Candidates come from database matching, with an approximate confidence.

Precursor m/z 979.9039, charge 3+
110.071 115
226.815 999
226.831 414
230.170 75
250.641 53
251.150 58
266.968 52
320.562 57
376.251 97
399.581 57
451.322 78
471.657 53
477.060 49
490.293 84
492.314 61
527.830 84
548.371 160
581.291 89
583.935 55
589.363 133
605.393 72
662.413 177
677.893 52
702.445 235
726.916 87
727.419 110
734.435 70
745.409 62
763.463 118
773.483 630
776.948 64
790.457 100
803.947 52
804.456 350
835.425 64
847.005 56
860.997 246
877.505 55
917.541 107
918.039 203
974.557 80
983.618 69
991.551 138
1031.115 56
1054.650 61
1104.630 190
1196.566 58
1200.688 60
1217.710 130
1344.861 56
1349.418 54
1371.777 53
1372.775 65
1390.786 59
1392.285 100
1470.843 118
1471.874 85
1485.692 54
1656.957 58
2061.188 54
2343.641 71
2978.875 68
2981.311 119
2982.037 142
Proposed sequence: (+304.21)-ANVLAPLASETVHILLNNTGGPK(+304.21)
Posterior probability: 99%
Modifications: a TMTpro tag on the N-terminus and a TMTpro tag on K23; Calculated monoisotopic mass: 2936.6944 Da; Precursor mass error: -1.6 ppm; Intensity explained: 51%; Cleavages seen: 19 of 22; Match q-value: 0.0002; Organism: Bdellovibrio bacteriovorus
Marked peaks:
110.071 115 Imm-H
226.815 999 none
226.831 414 none
230.170 75 none
250.641 53 none
251.150 58 int(HI)
266.968 52 none
320.562 57 none
376.251 97 b1
399.581 57 none
451.322 78 y1
471.657 53 none
477.060 49 none
490.293 84 b2
492.314 61 none
527.830 84 none
548.371 160 y2
581.291 89 none
583.935 55 none
589.363 133 b3
605.393 72 y3
662.413 177 y4
677.893 52 none
702.445 235 b4
726.916 87 none
727.419 110 none
734.435 70 y11++
745.409 62 none
763.463 118 y5
773.483 630 b5
776.948 64 none
790.457 100 none
803.947 52 none
804.456 350 b13++
835.425 64 none
847.005 56 none
860.997 246 b14++
877.505 55 y6
917.541 107 b15++
918.039 203 b15++ isotope
974.557 80 none
983.618 69 b7
991.551 138 y7
1031.115 56 none
1054.650 61 b8
1104.630 190 y8
1196.566 58 none
1200.688 60 y9-NH3
1217.710 130 y9
1344.861 56 none
1349.418 54 none
1371.777 53 b11
1372.775 65 b11 isotope
1390.786 59 none
1392.285 100 none
1470.843 118 b12
1471.874 85 none
1485.692 54 none
1656.957 58 none
2061.188 54 b17
2343.641 71 none
2978.875 68 none
2981.311 119 none
2982.037 142 none

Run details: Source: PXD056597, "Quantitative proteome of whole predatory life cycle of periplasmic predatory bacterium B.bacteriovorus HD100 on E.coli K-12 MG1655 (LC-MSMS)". Derived from Bdellovibrio bacteriovorus HD100. Sample details: strain: HD100 and K-12 MG1655; material: cell pellet; genotype: wild type; medium: Ca/HEPES buffer. Proteolysis was carried out with trypsin. The instrument was Orbitrap Fusion Lumos.